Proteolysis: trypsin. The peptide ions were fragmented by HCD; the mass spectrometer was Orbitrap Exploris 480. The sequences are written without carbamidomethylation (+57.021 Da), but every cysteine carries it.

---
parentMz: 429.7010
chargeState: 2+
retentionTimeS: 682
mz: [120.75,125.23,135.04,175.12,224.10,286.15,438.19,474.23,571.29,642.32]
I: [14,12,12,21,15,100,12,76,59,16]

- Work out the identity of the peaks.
  175.12 (y1+); 474.23 (y4+); 571.29 (y5+); 286.15 (y5++); 642.32 (y6+)

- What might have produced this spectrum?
  ESAPPSDR (0.99)

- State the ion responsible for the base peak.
  At m/z 286.15 the ion is y5++, which denotes the last 5 residues (PPSDR), charge 2+.